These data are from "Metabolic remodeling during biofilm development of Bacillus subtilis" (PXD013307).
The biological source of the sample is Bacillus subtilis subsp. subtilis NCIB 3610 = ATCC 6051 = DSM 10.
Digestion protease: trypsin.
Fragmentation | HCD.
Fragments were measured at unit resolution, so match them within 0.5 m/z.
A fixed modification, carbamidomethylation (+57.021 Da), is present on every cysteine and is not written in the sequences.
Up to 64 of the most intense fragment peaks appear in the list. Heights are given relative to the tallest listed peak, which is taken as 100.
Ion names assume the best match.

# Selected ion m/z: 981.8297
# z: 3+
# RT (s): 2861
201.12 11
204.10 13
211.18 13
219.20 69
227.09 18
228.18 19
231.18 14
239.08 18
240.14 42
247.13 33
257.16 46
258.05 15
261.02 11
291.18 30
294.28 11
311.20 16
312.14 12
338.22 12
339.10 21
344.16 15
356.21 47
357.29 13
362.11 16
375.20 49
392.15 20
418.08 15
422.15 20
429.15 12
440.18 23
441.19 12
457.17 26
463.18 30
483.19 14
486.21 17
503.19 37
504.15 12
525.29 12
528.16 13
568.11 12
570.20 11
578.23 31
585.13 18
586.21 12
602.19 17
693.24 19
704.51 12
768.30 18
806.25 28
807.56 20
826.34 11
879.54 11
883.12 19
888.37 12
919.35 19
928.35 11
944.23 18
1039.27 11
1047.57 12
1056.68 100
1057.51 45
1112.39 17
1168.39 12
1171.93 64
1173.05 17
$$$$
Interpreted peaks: 1056.68 is y19(2+), 219.20 is a2, 1171.93 is y21(2+), 375.20 is b3, 503.19 is b4, 247.13 is b2, 578.23 is y6, 291.18 is y3, 463.18 is y5, 806.25 is y8, 693.24 is y7, 919.35 is y9, 486.21 is b4-17, 602.19 is b5, 362.11 is y4, 344.16 is y4-18, 204.10 is y2, 1047.57 is y19-18(2+), 504.15 is b4+i
Match: FVQQVTEPEETKETLQHLLDDTASGK
Conf.: 0.99
Mods: none; Chemical formula: C127H203N33O47; Calculated monoisotopic mass: 2942.4509 Da; Error: +5.6 ppm; Intensity explained: 44%; Source protein: Methionine import ATP-binding protein MetN (metN, O32169); Residues: 240-265; Species: Bacillus subtilis; Measured neutral mass: 2942.467 Da; Residues the ladder does not order: F1-V2, T6-E7, P8-H17, G25-K26